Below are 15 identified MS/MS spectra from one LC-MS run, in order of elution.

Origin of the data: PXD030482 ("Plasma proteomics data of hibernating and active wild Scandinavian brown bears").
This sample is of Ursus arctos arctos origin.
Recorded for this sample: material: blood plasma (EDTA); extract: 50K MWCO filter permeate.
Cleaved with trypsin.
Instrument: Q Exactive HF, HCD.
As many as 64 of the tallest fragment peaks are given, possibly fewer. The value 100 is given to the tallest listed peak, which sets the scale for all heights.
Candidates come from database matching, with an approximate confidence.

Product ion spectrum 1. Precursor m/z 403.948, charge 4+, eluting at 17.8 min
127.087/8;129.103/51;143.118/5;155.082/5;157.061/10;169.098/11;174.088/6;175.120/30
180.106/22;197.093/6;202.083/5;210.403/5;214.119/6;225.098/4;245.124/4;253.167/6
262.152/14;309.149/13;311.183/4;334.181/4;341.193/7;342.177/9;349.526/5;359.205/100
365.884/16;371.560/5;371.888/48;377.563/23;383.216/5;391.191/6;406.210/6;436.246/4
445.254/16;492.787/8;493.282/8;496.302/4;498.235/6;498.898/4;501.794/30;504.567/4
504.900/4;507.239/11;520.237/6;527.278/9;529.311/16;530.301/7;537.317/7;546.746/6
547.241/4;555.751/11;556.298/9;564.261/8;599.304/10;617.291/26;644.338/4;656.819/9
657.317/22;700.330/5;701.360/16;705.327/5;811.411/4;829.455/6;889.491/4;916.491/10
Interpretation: VNSDGSHSKGDGIPSR, firm
Annotation: 175.120 -> y1 | 262.152 -> y2 | 359.205 -> y3 | 180.106 -> y3++ | 529.311 -> y5 | 644.338 -> y6 | 701.360 -> y7 | 829.455 -> y8 | 916.491 -> y9 | 527.278 -> y10++ | 599.304 -> y12++ | 656.819 -> y13++ | 700.330 -> y14++ | 214.119 -> b2 | 245.124 -> y2-NH3 | 341.193 -> y3-H2O | 342.177 -> y3-NH3 | 197.093 -> b2-NH3

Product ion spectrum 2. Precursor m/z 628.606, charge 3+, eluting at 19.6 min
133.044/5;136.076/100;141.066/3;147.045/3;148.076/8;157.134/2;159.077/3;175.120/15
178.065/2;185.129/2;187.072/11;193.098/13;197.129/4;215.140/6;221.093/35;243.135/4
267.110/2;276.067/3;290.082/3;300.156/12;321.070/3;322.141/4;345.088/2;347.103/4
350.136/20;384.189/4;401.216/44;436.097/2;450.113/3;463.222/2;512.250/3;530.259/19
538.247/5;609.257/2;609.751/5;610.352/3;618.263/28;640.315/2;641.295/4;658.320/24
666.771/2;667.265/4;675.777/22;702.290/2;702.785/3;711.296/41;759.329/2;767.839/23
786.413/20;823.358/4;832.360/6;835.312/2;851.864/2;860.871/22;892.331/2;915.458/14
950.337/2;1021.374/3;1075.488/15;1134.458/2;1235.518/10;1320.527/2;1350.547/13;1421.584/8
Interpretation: YGELADC[Carbamidomethyl]C[Carbamidomethyl]EKQEPER, firm
Annotation: 175.120 -> y1 | 401.216 -> y3 | 530.259 -> y4 | 658.320 -> y5 | 786.413 -> y6 | 915.458 -> y7 | 1075.488 -> y8 | 538.247 -> y8++ | 1235.518 -> y9 | 618.263 -> y9++ | 1350.547 -> y10 | 675.777 -> y10++ | 1421.584 -> y11 | 711.296 -> y11++ | 767.839 -> y12++ | 832.360 -> y13++ | 860.871 -> y14++ | 221.093 -> b2 | 350.136 -> b3 | 463.222 -> b4 | 384.189 -> y3-NH3 | 512.250 -> y4-H2O | 641.295 -> y5-NH3 | 609.257 -> y9-H2O++ | 609.751 -> y9-NH3++ | 666.771 -> y10-H2O++ | 667.265 -> y10-NH3++ | 702.290 -> y11-H2O++ | 702.785 -> y11-NH3++ | 759.329 -> y12-NH3++ | 823.358 -> y13-H2O++ | 851.864 -> y14-H2O++ | 193.098 -> a2 | 322.141 -> a3 | 157.134 -> internal LA-CO | 159.077 -> internal GE-CO | 185.129 -> internal LA | 187.072 -> internal GE | 215.140 -> internal EL-CO | 243.135 -> internal EL | 276.067 -> internal DC[Carbamidomethyl] | 290.082 -> internal C[Carbamidomethyl]E | 300.156 -> internal GEL | 321.070 -> internal C[Carbamidomethyl]C[Carbamidomethyl] | 347.103 -> internal ADC[Carbamidomethyl] | 436.097 -> internal DC[Carbamidomethyl]C[Carbamidomethyl] | 450.113 -> internal C[Carbamidomethyl]C[Carbamidomethyl]E | 133.044 -> Imm-C(cam) | 136.076 -> Imm-Y

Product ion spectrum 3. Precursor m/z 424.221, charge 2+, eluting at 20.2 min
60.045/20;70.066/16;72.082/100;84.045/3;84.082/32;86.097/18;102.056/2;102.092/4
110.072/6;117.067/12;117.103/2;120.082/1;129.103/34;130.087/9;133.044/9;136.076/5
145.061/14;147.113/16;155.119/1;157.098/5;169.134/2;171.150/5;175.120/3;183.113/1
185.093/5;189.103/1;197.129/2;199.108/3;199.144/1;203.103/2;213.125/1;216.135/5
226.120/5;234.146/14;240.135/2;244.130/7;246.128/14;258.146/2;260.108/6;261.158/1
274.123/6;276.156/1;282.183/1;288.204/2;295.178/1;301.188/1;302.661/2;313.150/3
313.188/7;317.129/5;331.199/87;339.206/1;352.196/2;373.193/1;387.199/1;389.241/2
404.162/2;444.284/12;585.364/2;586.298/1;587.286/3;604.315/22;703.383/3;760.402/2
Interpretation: SGVC[Carbamidomethyl]IPSK, firm
Annotation: 147.113 -> y1 | 234.146 -> y2 | 331.199 -> y3 | 444.284 -> y4 | 604.315 -> y5 | 302.661 -> y5++ | 703.383 -> y6 | 352.196 -> y6++ | 760.402 -> y7 | 145.061 -> b2 | 244.130 -> b3 | 404.162 -> b4 | 129.103 -> y1-H2O | 130.087 -> y1-NH3 | 313.188 -> y3-H2O | 587.286 -> y5-NH3 | 226.120 -> b3-H2O | 60.045 -> a1 | 117.067 -> a2 | 216.135 -> a3 | 157.098 -> internal GV | 185.093 -> internal PS | 246.128 -> internal C[Carbamidomethyl]I-CO | 260.108 -> internal VC[Carbamidomethyl] | 274.123 -> internal C[Carbamidomethyl]I | 317.129 -> internal GVC[Carbamidomethyl] | 373.193 -> internal VC[Carbamidomethyl]I | 70.066 -> Imm-P | 72.082 -> Imm-V | 84.082 -> Imm-K-NH3 | 86.097 -> Imm-L/I | 133.044 -> Imm-C(cam)

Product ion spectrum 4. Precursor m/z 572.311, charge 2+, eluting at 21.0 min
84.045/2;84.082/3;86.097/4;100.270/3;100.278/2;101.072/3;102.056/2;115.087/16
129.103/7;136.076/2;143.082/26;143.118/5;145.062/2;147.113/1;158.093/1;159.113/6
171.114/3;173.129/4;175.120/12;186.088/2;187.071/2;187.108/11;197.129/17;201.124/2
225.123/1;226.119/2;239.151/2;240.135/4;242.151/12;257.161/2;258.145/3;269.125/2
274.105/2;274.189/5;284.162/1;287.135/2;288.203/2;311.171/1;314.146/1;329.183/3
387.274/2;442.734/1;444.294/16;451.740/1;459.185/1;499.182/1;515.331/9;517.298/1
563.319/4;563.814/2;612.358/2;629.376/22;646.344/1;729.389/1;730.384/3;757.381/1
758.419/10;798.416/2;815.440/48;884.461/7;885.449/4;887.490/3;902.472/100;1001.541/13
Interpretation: AAVSGENAGLVR, firm
Annotation: 175.120 -> y1 | 274.189 -> y2 | 387.274 -> y3 | 444.294 -> y4 | 515.331 -> y5 | 629.376 -> y6 | 758.419 -> y7 | 815.440 -> y8 | 902.472 -> y9 | 451.740 -> y9++ | 1001.541 -> y10 | 143.082 -> b2 | 242.151 -> b3 | 329.183 -> b4 | 158.093 -> y1-NH3 | 257.161 -> y2-NH3 | 798.416 -> y8-NH3 | 884.461 -> y9-H2O | 885.449 -> y9-NH3 | 442.734 -> y9-H2O++ | 311.171 -> b4-H2O | 115.087 -> a2 | 143.118 -> internal AV-CO | 145.062 -> internal SG | 159.113 -> internal VS-CO | 171.114 -> internal AV | 186.088 -> internal NA | 187.071 -> internal GE | 187.108 -> internal VS | 240.135 -> internal AVS-H2O | 258.145 -> internal AVS | 274.105 -> internal SGE | 84.045 -> Imm-E-H2O | 86.097 -> Imm-L/I | 102.056 -> Imm-E

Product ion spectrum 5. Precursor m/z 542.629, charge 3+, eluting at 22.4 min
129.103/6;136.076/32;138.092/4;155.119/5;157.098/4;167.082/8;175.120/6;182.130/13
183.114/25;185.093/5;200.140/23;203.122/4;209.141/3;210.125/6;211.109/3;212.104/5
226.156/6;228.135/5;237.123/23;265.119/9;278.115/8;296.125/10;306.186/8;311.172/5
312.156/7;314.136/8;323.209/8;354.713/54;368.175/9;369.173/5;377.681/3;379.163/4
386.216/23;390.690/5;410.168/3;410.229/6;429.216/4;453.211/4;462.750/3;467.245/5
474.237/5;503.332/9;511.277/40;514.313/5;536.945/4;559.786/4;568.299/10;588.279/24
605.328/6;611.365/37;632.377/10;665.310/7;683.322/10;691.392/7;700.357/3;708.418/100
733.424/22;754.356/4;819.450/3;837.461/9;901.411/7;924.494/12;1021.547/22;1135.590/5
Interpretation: MVHVSEPLTETVRK, good
Annotation: 503.332 -> y4 | 632.377 -> y5 | 733.424 -> y6 | 368.175 -> b3 | 467.245 -> b4 | 683.322 -> b6 | 390.690 -> b7++ | 129.103 -> y1-H2O | 665.310 -> b6-H2O | 203.122 -> a2

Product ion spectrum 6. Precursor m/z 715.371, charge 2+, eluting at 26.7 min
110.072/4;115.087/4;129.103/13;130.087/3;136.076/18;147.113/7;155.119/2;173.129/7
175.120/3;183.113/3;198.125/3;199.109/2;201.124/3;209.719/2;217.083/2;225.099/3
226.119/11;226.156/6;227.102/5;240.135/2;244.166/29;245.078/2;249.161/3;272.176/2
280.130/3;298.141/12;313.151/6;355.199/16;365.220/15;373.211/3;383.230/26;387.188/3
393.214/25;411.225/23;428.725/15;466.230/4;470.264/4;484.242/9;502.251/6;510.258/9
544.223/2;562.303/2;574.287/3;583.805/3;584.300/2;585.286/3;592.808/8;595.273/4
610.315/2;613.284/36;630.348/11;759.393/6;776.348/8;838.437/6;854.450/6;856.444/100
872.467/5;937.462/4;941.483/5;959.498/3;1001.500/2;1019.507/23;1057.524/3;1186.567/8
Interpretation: [Gln->pyro-Glu]-QVSLYPEKEEPK, good
Annotation: 147.113 -> y1 | 244.166 -> y2 | 373.211 -> y3 | 502.251 -> y4 | 630.348 -> y5 | 759.393 -> y6 | 856.444 -> y7 | 428.725 -> y7++ | 1019.507 -> y8 | 510.258 -> y8++ | 610.315 -> y10++ | 298.141 -> b3 | 411.225 -> b4 | 574.287 -> b5 | 1057.524 -> b9 | 1186.567 -> b10 | 129.103 -> y1-H2O | 130.087 -> y1-NH3 | 226.156 -> y2-H2O | 355.199 -> y3-H2O | 484.242 -> y4-H2O | 838.437 -> y7-H2O | 1001.500 -> y8-H2O | 280.130 -> b3-H2O | 393.214 -> b4-H2O | 183.113 -> a2 | 383.230 -> a4 | 173.129 -> internal SL-CO | 199.109 -> internal PE-CO | 201.124 -> internal SL | 227.102 -> internal PE | 387.188 -> internal EKE | 613.284 -> internal PEKEE | 136.076 -> Imm-Y

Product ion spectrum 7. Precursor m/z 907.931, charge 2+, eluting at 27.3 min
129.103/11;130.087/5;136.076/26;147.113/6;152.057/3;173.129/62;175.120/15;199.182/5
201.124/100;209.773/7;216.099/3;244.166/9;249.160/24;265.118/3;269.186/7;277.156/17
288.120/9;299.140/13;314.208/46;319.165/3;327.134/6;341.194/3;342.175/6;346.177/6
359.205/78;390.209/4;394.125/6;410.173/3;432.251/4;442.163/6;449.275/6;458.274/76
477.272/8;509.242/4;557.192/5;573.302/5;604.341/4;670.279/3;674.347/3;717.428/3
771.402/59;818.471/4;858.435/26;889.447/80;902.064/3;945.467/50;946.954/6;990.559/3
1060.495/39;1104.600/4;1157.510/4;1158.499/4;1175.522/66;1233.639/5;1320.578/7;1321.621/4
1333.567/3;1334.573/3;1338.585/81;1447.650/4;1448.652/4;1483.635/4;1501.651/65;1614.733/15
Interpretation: TVIYYDDSSPTDVPSR, firm
Annotation: 175.120 -> y1 | 359.205 -> y3 | 458.274 -> y4 | 573.302 -> y5 | 674.347 -> y6 | 771.402 -> y7 | 858.435 -> y8 | 945.467 -> y9 | 1060.495 -> y10 | 1175.522 -> y11 | 1338.585 -> y12 | 1501.651 -> y13 | 1614.733 -> y14 | 201.124 -> b2 | 314.208 -> b3 | 477.272 -> b4 | 341.194 -> y3-H2O | 342.175 -> y3-NH3 | 1157.510 -> y11-H2O | 1158.499 -> y11-NH3 | 1320.578 -> y12-H2O | 1483.635 -> y13-H2O | 173.129 -> a2 | 449.275 -> a4 | 249.160 -> internal IY-CO | 277.156 -> internal IY | 299.140 -> internal YY-CO | 327.134 -> internal YY | 394.125 -> internal YDD | 442.163 -> internal YYD | 557.192 -> internal YYDD | 136.076 -> Imm-Y

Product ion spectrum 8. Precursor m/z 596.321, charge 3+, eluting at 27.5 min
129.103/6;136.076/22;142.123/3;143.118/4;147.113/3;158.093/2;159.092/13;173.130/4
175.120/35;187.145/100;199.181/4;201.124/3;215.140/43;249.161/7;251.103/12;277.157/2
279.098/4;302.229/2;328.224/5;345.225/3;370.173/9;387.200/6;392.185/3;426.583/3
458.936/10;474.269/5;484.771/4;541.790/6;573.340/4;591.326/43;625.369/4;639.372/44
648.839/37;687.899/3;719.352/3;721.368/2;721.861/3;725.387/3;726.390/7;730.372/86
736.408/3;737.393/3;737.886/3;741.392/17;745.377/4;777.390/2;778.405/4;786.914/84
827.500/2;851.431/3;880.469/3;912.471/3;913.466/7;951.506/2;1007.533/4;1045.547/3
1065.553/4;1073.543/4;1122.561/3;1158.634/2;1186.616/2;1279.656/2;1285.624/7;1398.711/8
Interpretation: ALIYDVNTRPSGIPDR, good
Annotation: 175.120 -> y1 | 387.200 -> y3 | 741.392 -> y7 | 745.377 -> y13++ | 158.093 -> y1-NH3 | 370.173 -> y3-NH3 | 880.469 -> y8-NH3 | 136.076 -> Imm-Y

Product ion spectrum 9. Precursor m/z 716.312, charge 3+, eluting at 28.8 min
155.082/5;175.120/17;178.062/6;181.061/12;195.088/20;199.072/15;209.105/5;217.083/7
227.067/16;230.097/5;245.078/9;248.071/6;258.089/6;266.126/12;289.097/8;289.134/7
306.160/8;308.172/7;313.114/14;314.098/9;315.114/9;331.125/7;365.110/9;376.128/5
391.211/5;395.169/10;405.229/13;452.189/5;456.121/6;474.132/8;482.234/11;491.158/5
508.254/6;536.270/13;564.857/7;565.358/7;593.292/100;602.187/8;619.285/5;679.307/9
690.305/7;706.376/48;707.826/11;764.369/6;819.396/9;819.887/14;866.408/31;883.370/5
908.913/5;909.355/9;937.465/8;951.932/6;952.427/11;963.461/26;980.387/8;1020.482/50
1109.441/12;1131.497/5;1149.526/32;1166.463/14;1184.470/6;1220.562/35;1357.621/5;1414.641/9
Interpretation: EDSC[Carbamidomethyl]QLGHAEGPC[Carbamidomethyl]LGMVMR, firm
Annotation: 175.120 -> y1 | 306.160 -> y2 | 405.229 -> y3 | 536.270 -> y4 | 593.292 -> y5 | 706.376 -> y6 | 866.408 -> y7 | 963.461 -> y8 | 482.234 -> y8++ | 1020.482 -> y9 | 1149.526 -> y10 | 1220.562 -> y11 | 1357.621 -> y12 | 1414.641 -> y13 | 707.826 -> y13++ | 764.369 -> y14++ | 951.932 -> y17++ | 245.078 -> b2 | 1184.470 -> b11 | 289.134 -> y2-NH3 | 819.396 -> y15-H2O++ | 819.887 -> y15-NH3++ | 227.067 -> b2-H2O | 314.098 -> b3-H2O | 474.132 -> b4-H2O | 602.187 -> b5-H2O | 909.355 -> b8-H2O | 980.387 -> b9-H2O | 1109.441 -> b10-H2O | 1166.463 -> b11-H2O | 217.083 -> a2 | 155.082 -> internal GP | 195.088 -> internal GH | 209.105 -> internal HA | 230.097 -> internal PC[Carbamidomethyl]-CO | 248.071 -> internal SC[Carbamidomethyl] | 258.089 -> internal PC[Carbamidomethyl] | 266.126 -> internal GHA | 289.097 -> internal C[Carbamidomethyl]Q | 308.172 -> internal LGH | 315.114 -> internal GPC[Carbamidomethyl] | 376.128 -> internal SC[Carbamidomethyl]Q | 395.169 -> internal GHAE | 491.158 -> internal DSC[Carbamidomethyl]Q | 952.427 -> y17++ iso1

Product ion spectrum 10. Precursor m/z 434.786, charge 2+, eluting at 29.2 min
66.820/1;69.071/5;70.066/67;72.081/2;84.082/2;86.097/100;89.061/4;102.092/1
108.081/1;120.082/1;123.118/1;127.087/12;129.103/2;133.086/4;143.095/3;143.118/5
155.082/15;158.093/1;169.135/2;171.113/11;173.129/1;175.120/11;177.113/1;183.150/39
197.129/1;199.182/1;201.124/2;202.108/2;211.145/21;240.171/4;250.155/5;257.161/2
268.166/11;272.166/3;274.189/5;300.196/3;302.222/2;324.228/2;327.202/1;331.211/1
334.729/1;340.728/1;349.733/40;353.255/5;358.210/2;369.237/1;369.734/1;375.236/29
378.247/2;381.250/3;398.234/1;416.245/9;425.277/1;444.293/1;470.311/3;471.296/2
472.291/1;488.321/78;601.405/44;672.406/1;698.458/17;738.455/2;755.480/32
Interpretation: IGPLLTVR, firm
Annotation: 175.120 -> y1 | 274.189 -> y2 | 375.236 -> y3 | 488.321 -> y4 | 601.405 -> y5 | 698.458 -> y6 | 349.733 -> y6++ | 755.480 -> y7 | 378.247 -> y7++ | 171.113 -> b2 | 268.166 -> b3 | 381.250 -> b4 | 158.093 -> y1-NH3 | 257.161 -> y2-NH3 | 358.210 -> y3-NH3 | 470.311 -> y4-H2O | 471.296 -> y4-NH3 | 340.728 -> y6-H2O++ | 738.455 -> y7-NH3 | 369.237 -> y7-H2O++ | 369.734 -> y7-NH3++ | 250.155 -> b3-H2O | 143.118 -> a2 | 240.171 -> a3 | 353.255 -> a4 | 127.087 -> internal GP-CO | 155.082 -> internal GP | 173.129 -> internal TV-CO | 183.150 -> internal PL-CO | 201.124 -> internal TV | 211.145 -> internal PL | 324.228 -> internal PLL | 425.277 -> internal PLLT | 70.066 -> Imm-P | 72.081 -> Imm-V | 86.097 -> Imm-L/I

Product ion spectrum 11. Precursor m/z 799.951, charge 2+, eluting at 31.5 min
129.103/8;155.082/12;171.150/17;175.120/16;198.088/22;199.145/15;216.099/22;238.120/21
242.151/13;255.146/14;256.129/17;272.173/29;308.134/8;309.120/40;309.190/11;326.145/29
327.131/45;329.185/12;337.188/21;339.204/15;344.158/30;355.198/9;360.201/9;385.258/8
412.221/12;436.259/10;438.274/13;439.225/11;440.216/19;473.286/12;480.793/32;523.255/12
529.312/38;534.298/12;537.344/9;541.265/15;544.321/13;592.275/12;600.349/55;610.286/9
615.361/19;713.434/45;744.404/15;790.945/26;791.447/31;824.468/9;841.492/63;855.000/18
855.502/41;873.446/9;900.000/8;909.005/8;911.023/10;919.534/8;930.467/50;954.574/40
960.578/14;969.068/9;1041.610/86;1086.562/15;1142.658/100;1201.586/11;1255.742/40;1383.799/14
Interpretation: QSQLTSLQIAGSLPR, firm
Annotation: 175.120 -> y1 | 272.173 -> y2 | 385.258 -> y3 | 529.312 -> y5 | 600.349 -> y6 | 713.434 -> y7 | 841.492 -> y8 | 954.574 -> y9 | 1041.610 -> y10 | 1142.658 -> y11 | 1255.742 -> y12 | 1383.799 -> y13 | 216.099 -> b2 | 344.158 -> b3 | 255.146 -> y2-NH3 | 824.468 -> y8-NH3 | 198.088 -> b2-H2O | 326.145 -> b3-H2O | 327.131 -> b3-NH3 | 440.216 -> b4-NH3 | 541.265 -> b5-NH3 | 790.945 -> precursor-H2O++ | 242.151 -> internal QL | 329.185 -> internal SQL | 355.198 -> internal GSLP | 791.447 -> precursor-H2O++ iso1

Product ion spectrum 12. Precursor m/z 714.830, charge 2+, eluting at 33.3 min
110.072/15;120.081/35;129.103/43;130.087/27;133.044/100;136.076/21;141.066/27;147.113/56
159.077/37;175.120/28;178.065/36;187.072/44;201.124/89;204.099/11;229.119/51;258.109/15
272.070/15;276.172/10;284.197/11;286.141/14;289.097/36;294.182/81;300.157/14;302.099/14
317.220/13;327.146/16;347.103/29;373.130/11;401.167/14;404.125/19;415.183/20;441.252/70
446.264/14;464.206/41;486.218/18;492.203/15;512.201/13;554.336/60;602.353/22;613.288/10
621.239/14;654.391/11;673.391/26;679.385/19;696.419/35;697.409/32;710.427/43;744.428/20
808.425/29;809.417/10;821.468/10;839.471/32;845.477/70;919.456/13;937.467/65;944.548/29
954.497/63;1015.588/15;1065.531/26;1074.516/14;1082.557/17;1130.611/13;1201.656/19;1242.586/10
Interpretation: GEC[Carbamidomethyl]QDEGVLFFK, firm
Annotation: 147.113 -> y1 | 294.182 -> y2 | 441.252 -> y3 | 554.336 -> y4 | 710.427 -> y6 | 839.471 -> y7 | 954.497 -> y8 | 1082.557 -> y9 | 1242.586 -> y10 | 187.072 -> b2 | 347.103 -> b3 | 129.103 -> y1-H2O | 130.087 -> y1-NH3 | 276.172 -> y2-H2O | 937.467 -> y8-NH3 | 1065.531 -> y9-NH3 | 613.288 -> y10-NH3++ | 159.077 -> a2 | 286.141 -> internal EGV | 302.099 -> internal DEG | 401.167 -> internal DEGV | 404.125 -> internal C[Carbamidomethyl]QD | 120.081 -> Imm-F | 133.044 -> Imm-C(cam)

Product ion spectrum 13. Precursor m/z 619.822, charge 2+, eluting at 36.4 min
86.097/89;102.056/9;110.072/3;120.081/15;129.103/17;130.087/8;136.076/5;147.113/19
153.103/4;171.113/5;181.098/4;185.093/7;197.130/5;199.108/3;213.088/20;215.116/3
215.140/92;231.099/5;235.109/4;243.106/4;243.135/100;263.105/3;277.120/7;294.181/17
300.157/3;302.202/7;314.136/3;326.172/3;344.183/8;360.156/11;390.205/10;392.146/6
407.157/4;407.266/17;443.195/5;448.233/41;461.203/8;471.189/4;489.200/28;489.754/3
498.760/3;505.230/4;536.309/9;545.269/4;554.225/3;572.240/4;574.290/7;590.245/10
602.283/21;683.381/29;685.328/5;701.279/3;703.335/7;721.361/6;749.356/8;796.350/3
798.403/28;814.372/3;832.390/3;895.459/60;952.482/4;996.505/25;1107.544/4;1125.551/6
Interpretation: LETPDFELFK, firm
Annotation: 147.113 -> y1 | 294.181 -> y2 | 407.266 -> y3 | 536.309 -> y4 | 683.381 -> y5 | 798.403 -> y6 | 895.459 -> y7 | 448.233 -> y7++ | 996.505 -> y8 | 498.760 -> y8++ | 1125.551 -> y9 | 243.135 -> b2 | 344.183 -> b3 | 703.335 -> b6 | 129.103 -> y1-H2O | 130.087 -> y1-NH3 | 489.754 -> y8-H2O++ | 1107.544 -> y9-H2O | 326.172 -> b3-H2O | 685.328 -> b6-H2O | 814.372 -> b7-H2O | 215.140 -> a2 | 171.113 -> internal TP-CO | 181.098 -> internal TP-H2O | 185.093 -> internal PD-CO | 199.108 -> internal TP | 213.088 -> internal PD | 231.099 -> internal ET | 235.109 -> internal DF-CO | 263.105 -> internal DF | 277.120 -> internal FE | 314.136 -> internal TPD | 360.156 -> internal PDF | 390.205 -> internal FEL | 392.146 -> internal DFE | 461.203 -> internal TPDF | 489.200 -> internal PDFE | 505.230 -> internal DFEL | 602.283 -> internal PDFEL | 749.356 -> internal PDFELF | 86.097 -> Imm-L/I | 102.056 -> Imm-E | 120.081 -> Imm-F

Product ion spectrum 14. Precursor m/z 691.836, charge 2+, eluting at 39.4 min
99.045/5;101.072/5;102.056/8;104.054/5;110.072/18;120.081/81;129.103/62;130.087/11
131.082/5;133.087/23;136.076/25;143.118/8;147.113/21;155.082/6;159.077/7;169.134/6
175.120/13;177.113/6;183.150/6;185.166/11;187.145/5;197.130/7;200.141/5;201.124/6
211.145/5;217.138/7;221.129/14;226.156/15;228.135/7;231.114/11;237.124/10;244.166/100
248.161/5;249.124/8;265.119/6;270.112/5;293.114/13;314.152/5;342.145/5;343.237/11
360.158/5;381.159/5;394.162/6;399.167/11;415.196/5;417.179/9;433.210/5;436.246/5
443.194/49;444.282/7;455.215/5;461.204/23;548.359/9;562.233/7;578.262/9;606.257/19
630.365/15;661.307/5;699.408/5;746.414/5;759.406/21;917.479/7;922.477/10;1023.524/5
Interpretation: [Gln->pyro-Glu]-QTFTYEWTVPK, firm
Annotation: 147.113 -> y1 | 244.166 -> y2 | 343.237 -> y3 | 444.282 -> y4 | 630.365 -> y5 | 759.406 -> y6 | 922.477 -> y7 | 1023.524 -> y8 | 360.158 -> b3 | 461.204 -> b4 | 129.103 -> y1-H2O | 130.087 -> y1-NH3 | 226.156 -> y2-H2O | 342.145 -> b3-H2O | 443.194 -> b4-H2O | 606.257 -> b5-H2O | 433.210 -> a4 | 169.134 -> internal VP-CO | 197.130 -> internal VP | 201.124 -> internal TV | 221.129 -> internal TF-CO | 231.114 -> internal TF-H2O | 237.124 -> internal TY-CO | 249.124 -> internal TF | 265.119 -> internal TY | 293.114 -> internal YE | 394.162 -> internal TYE | 399.167 -> internal EWT-H2O | 417.179 -> internal EWT | 101.072 -> Imm-Q | 102.056 -> Imm-E | 120.081 -> Imm-F | 136.076 -> Imm-Y

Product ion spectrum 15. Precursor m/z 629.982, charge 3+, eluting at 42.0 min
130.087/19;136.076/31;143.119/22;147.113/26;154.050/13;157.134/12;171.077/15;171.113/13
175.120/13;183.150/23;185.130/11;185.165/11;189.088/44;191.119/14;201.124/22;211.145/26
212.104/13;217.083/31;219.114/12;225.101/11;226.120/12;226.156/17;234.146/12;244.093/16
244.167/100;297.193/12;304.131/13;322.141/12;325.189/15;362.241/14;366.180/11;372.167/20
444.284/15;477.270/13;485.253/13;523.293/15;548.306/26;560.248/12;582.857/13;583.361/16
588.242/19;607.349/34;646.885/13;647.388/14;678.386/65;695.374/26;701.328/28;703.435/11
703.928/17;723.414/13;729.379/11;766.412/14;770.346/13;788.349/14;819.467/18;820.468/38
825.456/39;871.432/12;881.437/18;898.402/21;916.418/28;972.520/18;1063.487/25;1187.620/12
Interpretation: SEFSHISQFFAYSLPK, firm
Annotation: 147.113 -> y1 | 244.167 -> y2 | 444.284 -> y4 | 607.349 -> y5 | 678.386 -> y6 | 825.456 -> y7 | 972.520 -> y8 | 1187.620 -> y10 | 217.083 -> b2 | 588.242 -> b5 | 701.328 -> b6 | 916.418 -> b8 | 1063.487 -> b9 | 130.087 -> y1-NH3 | 226.156 -> y2-H2O | 770.346 -> b7-H2O | 898.402 -> b8-H2O | 189.088 -> a2 | 560.248 -> a5 | 183.150 -> internal LP-CO | 191.119 -> internal FA-CO | 201.124 -> internal IS | 211.145 -> internal LP | 219.114 -> internal FA | 225.101 -> internal SH | 304.131 -> internal AYS-H2O | 322.141 -> internal AYS | 366.180 -> internal FFA | 372.167 -> internal FSH | 485.253 -> internal FSHI | 136.076 -> Imm-Y